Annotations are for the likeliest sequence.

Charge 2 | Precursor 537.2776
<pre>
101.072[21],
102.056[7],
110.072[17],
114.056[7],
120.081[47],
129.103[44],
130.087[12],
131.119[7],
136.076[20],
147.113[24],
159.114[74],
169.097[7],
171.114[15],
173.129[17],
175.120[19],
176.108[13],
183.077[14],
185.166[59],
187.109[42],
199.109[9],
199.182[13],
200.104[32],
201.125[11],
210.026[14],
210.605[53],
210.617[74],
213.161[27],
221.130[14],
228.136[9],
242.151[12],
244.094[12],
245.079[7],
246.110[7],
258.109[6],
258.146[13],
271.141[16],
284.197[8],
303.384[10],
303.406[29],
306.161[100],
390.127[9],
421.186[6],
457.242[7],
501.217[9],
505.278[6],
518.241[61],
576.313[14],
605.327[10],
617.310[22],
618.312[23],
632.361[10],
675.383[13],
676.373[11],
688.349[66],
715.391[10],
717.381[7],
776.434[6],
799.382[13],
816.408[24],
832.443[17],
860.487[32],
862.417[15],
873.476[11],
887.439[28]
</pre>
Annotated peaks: [(175.120, "y1"), (306.161, "y2"), (421.186, "y3"), (518.241, "y4"), (617.310, "y5"), (688.349, "y6"), (816.408, "y7"), (887.439, "y8"), (187.109, "b2"), (258.146, "b3"), (457.242, "b5"), (501.217, "y4-NH3"), (799.382, "y7-NH3"), (169.097, "b2-H2O"), (159.114, "a2"), (271.141, "int(AQA)"), (101.072, "imm(Q)")]
Plausible peptides:
1) SVAQAVPDMR - 99%
Chemical formula: C44H76N14O15S
Backbone bonds with an ion: 8 of 9
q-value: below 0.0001
Protein: CDK5RAP1-like protein (CG6345, Q9VGZ1)
Organism: Drosophila melanogaster
Measured neutral mass: 1072.541 Da
Stretches of unproven order: S1-V2

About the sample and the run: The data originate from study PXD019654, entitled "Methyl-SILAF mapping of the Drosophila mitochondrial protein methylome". Sampled organism(s): Drosophila melanogaster. Proteolysis: trypsin. For these spectra the fragmentation method was HCD.